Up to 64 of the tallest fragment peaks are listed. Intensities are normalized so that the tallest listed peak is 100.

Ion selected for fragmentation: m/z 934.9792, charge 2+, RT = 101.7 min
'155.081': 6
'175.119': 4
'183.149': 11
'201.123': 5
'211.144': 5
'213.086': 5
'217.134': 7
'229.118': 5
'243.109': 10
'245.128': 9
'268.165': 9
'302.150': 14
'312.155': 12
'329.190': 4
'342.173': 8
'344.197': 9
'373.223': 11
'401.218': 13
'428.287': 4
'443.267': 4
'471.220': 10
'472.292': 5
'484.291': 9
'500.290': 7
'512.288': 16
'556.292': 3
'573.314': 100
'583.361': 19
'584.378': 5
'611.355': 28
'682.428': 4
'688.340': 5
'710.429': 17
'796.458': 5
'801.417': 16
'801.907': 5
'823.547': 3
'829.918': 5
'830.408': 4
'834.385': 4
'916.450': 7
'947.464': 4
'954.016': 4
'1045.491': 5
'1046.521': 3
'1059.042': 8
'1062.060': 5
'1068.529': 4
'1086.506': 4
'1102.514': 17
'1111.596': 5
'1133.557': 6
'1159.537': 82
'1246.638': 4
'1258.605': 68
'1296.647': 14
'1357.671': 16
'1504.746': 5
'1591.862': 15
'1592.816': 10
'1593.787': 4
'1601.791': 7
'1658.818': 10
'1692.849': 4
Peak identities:
175.119: y1
329.190: y3
573.314: y5
688.340: y6
801.417: y7
916.450: y8
1045.491: y9
1102.514: y10
1159.537: y11
1258.605: y12
1357.671: y13
1504.746: y14
1601.791: y15
1658.818: y16
829.918: y16²⁺
211.144: b2
268.165: b3
512.288: b5
611.355: b6
710.429: b7
1068.529: b11
1296.647: b13
556.292: y5-NH3
183.149: a2
484.291: a5
583.361: a6
682.428: a7
155.081: internal GP
201.123: internal DL-CO
213.086: internal DP
217.134: internal PF-CO
229.118: internal DL
245.128: internal PF
302.150: internal GPF
344.197: internal PFV
401.218: internal GPFV
443.267: internal PFVV
500.290: internal PFVVG
Best match: PLGPFVVGGEDLDPFGPR (confidence 99%)
Mods: none
Monoisotopic mass: 1867.9468 Da
Error: -1.6 ppm
Share of listed intensity explained: 78%
Bonds covered: 14 of 17
Source protein: Proteasome inhibitor PI31 subunit (PSMF1, Q92530)
Residues: 187-204
Organism: Homo sapiens
Order not fixed by the main ion series: P1-L2, P14-F15, G16-P17

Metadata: Sample origin: Homo sapiens. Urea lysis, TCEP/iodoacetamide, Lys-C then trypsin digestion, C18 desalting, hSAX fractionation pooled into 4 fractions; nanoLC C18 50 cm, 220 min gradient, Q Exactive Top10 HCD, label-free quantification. The sample: strain: NB4; material: cells; medium: RPMI-1640; method: label-free nanoLC-MS/MS, Q Exactive, Top10 HCD. Acquired with HCD fragmentation.